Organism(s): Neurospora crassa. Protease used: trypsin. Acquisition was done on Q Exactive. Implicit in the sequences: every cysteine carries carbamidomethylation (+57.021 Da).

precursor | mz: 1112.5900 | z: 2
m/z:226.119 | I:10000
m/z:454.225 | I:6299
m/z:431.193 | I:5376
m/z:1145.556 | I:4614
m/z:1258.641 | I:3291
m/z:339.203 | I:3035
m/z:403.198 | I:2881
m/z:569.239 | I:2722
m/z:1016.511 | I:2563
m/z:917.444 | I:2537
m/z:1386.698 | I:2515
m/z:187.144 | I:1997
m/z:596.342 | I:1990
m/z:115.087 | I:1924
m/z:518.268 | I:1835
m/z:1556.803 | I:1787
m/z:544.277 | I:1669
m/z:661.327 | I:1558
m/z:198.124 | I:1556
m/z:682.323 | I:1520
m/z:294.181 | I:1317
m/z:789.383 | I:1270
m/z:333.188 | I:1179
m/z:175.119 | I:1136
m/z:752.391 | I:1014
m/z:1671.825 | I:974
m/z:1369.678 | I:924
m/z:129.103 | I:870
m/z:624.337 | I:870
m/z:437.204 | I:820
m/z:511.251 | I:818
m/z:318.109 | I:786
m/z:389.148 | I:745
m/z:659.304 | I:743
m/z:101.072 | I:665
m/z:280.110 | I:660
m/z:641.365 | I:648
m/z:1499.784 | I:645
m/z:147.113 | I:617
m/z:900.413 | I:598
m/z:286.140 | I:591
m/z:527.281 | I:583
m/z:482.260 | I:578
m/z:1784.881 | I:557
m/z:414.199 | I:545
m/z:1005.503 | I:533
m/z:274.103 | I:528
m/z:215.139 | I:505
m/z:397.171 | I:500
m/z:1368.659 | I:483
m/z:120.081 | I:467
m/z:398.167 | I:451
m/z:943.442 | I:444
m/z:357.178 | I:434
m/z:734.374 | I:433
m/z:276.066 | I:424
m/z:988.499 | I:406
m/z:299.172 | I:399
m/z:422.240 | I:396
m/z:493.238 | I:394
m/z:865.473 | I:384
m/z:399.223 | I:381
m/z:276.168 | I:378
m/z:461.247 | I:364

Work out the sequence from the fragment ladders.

The precursor has m/z 1112.5900 and charge 2+, which gives a neutral mass of 2223.165 Da.

y ladder as read from the C-terminus, with water plus a proton (19.018) as the base:
y1 175.119: +156.101 = R
y2 276.168: +101.049 = T
y3 333.188: +57.020 = G
y4 461.247: +128.059 = Q
y5 518.268: +57.021 = G
y6 661.327: +143.059 = E(+14.02)
y7 789.383: +128.056 = Q
y8 917.444: +128.061 = Q
y9 1016.511: +99.067 = V
y10 1145.556: +129.045 = E
y11 1258.641: +113.085 = L/I
y12 1386.698: +128.057 = Q
y13 1499.784: +113.086 = L/I
y14 1556.803: +57.019 = G
y15 1671.825: +115.022 = D
Spacing between the final y ion and MH+: 552.35 = a gap that this step does not resolve

Putting the steps together: <gap 552.35>DGLQLEVQQE[Methyl]GQGTR. This is not a full sequence. L stands for leucine or isoleucine, which have the same mass.

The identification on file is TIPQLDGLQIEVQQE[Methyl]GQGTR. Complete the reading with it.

TIPQL weighs 552.327, for the gap of 552.35.
Whole peptide: calculated 2223.150 Da, measured 2223.165.

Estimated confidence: highly likely
Fragment ions: {"immonium Q": 101.072, "y1+": 175.119, "a2+": 187.144, "b2+": 215.139, "y2+": 276.168, "int. LDG": 286.140, "b3-H2O+": 294.181, "int. GLQ": 299.172, "y3+": 333.188, "int. IPQ": 339.203, "int. QLD": 357.178, "int. LDGL": 399.223, "int. QLDG": 414.199, "b4-H2O+": 422.240, "y4+": 461.247, "int. PQLDG": 511.251, "y5+": 518.268, "int. PQLDGL": 624.337, "y6+": 661.327, "y7+": 789.383, "y8-NH3+": 900.413, "y8+": 917.444, "y9+": 1016.511, "y10+": 1145.556, "y11+": 1258.641, "y12-NH3+": 1369.678, "y12+": 1386.698, "y13+": 1499.784, "y14+": 1556.803, "y15+": 1671.825}